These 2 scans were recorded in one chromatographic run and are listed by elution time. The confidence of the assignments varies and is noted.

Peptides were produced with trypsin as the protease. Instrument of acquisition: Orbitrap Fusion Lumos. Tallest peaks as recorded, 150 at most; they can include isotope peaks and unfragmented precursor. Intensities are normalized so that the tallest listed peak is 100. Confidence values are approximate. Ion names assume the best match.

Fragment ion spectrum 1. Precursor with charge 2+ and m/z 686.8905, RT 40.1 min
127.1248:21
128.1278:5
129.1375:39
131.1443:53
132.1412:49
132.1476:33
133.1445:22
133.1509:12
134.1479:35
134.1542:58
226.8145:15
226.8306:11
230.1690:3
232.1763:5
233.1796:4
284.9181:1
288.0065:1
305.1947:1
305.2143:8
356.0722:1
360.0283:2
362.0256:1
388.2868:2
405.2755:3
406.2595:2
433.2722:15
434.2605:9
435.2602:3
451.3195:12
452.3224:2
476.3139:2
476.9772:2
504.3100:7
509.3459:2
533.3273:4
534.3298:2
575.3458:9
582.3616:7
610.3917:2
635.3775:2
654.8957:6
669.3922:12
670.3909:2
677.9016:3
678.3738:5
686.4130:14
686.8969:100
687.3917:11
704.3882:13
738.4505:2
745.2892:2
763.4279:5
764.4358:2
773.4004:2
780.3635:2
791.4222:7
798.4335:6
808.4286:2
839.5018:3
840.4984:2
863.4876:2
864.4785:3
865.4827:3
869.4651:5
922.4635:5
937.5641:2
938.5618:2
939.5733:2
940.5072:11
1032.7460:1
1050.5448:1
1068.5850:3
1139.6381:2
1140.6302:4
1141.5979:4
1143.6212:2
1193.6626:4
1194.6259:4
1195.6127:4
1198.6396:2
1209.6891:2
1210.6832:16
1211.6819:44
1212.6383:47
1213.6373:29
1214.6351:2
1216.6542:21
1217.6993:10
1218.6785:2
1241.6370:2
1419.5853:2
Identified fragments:
- y1 +K(tmtpro), 451.3195
- y2 +M, 582.3616
- y3 +S, 669.3922
- y4 +E, 798.4335
- y5 +A, 869.4651
- y6 +A, 940.5072
- b1 +(tmtpro)-Q, 433.2722
- b2 +A, 504.3100
- b3 +A, 575.3458
- b4 +E, 704.3882
- b5 +S, 791.4222
- b6 +M, 922.4635
- a1, 405.2755
- a2, 476.3139
- a5, 763.4279
- prec-NH3 2+, 678.3738
- intact tag, 305.2143
- reporter ion, 127.1248
- reporter ion, 128.1278
- reporter ion, 129.1375
- reporter ion, 131.1443
- reporter ion, 132.1412
- reporter ion, 132.1476
- reporter ion, 133.1445
- reporter ion, 133.1509
- reporter ion, 134.1479
- reporter ion, 134.1542
- y1 M+1, 452.3224
- y3 M+1, 670.3909
- a5 M+1, 764.4358
Best candidate: (tmtpro)-QAAESMK(tmtpro)
Posterior probability: 90%

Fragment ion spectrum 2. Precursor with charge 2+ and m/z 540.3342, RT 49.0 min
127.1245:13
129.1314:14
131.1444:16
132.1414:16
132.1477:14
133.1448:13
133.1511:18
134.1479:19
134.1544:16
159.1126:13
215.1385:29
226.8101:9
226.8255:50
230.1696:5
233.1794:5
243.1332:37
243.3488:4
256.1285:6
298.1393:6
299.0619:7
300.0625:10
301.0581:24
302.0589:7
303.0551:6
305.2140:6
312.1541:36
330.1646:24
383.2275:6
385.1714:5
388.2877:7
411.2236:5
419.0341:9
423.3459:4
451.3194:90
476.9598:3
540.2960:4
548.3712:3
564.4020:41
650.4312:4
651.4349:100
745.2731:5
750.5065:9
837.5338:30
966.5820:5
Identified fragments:
- y1 +K(tmtpro), 451.3194
- y2 +I, 564.4020
- y3 +S, 651.4349
- y4 +V, 750.5065
- y5 +S, 837.5338
- b2 +(ac)-SI, 243.1332
- b3 +S, 330.1646
- b3-H2O, 312.1541
- b4-H2O, 411.2236
- a2, 215.1385
- intact tag, 305.2140
- reporter ion, 127.1245
- reporter ion, 129.1314
- reporter ion, 131.1444
- reporter ion, 132.1414
- reporter ion, 132.1477
- reporter ion, 133.1448
- reporter ion, 133.1511
- reporter ion, 134.1479
- reporter ion, 134.1544
Best candidate: (ac)-SISVSIK(tmtpro)
Posterior probability: 30%
Other contenders: (ac)-SISSVIK(tmtpro) - 20%; other - 50%
These differ by one swap of neighbours.